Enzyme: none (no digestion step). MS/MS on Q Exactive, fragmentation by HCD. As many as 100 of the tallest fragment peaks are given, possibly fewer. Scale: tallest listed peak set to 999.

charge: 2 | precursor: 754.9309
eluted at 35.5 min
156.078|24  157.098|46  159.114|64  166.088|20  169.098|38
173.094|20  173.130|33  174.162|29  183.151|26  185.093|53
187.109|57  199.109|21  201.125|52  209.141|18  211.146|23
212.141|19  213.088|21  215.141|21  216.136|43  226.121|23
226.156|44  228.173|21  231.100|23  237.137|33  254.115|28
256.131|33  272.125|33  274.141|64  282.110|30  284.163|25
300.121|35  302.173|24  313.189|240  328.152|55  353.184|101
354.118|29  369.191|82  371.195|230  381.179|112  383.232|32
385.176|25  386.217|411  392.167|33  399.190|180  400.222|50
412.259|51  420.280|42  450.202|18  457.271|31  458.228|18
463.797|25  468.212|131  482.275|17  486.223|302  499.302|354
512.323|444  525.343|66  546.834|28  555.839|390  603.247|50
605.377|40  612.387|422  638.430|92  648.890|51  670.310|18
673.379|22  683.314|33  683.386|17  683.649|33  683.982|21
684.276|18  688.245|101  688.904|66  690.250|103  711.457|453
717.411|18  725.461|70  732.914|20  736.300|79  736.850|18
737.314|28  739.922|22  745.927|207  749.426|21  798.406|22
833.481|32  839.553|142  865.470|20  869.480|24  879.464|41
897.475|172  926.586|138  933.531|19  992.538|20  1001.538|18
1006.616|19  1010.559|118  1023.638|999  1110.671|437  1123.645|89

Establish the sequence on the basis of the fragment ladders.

Neutral mass 1507.847 Da (precursor m/z 754.9309, 2+).

y series | from C-terminus | start H2O + H+ (19.018):
y(n) 386.217: +367.199 = an unread stretch
y(n) 499.302: +113.085 = L/I
y(n) 612.387: +113.085 = L/I
y(n) 711.457: +99.070 = V
y(n) 839.553: +128.096 = K
y(n) 926.586: +87.033 = S
y(n) 1023.638: +97.052 = P
y(n) 1110.671: +87.033 = S
MH+ - last y ion: 398.18 = an unread stretch

b ladder, starting at 1.007 for a proton, read from the N-terminus:
b2 213.088: +212.081 = a gap that could be D + P
b3 300.121: +87.033 = S
b4 399.190: +99.069 = V
b5 486.223: +87.033 = S
b7 670.310: +184.087 = a gap that could be P + S
b8 798.406: +128.096 = K
b9 897.475: +99.069 = V
b10 1010.559: +113.084 = L/I
b11 1123.645: +113.086 = L/I
Gap from the last b ion to MH+ - H2O: 367.20 = an unread stretch

From these steps alone: <gap 212.081>SVSPSKVLL<gap 367.199>. Any L could be I.

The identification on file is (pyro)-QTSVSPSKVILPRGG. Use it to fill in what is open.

(pyro)-QT accounts for the 212.081 gap (calc. 212.080).
PRGG accounts for the 367.199 gap (calc. 367.197).
Whole peptide: calculated 1507.836 Da, measured 1507.847.

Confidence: 0.99
Labelled peaks: y4 = 386.217 | y5 +L = 499.302 | y6 +I = 612.387 | y7 +V = 711.457 | y8 +K = 839.553 | y8(2+) = 420.280 | y9 +S = 926.586 | y9(2+) = 463.797 | y10 +P = 1023.638 | y10(2+) = 512.323 | y11 +S = 1110.671 | y11(2+) = 555.839 | y12(2+) +V = 605.377 | y13(2+) +S = 648.890 | b2 +(pyro)-QT = 213.088 | b3 +S = 300.121 | b4 +V = 399.190 | b5 +S = 486.223 | b7 +PS = 670.310 | b8 +K = 798.406 | b9 +V = 897.475 | b10 +I = 1010.559 | b11 +L = 1123.645 | b13(2+) +PR = 688.904 | b14(2+) +G = 717.411 | y4-17 = 369.191 | y5-17 = 482.275 | y10-17 = 1006.616 | y11-18(2+) = 546.834 | b3-18 = 282.110 | b4-18 = 381.179 | b5-18 = 468.212 | b9-18 = 879.464 | a2 = 185.093 | a3 = 272.125 | a4 = 371.195 | a5 = 458.228 | a9 = 869.480 | precursor-18(2+) = 745.927 | internal SV-28 = 159.114 | internal SV-18 = 169.098 | internal LP-28 = 183.151 | internal SV = 187.109 | internal LP = 211.146 | internal SK = 216.136 | internal KV = 228.173 | internal SVS-18 = 256.131 | internal SVS = 274.141 | internal VSP = 284.163 | internal PSK = 313.189 | internal SPSK = 400.222 | internal PSKV = 412.259 | internal PSKVI = 525.343 | internal PSKVIL = 638.430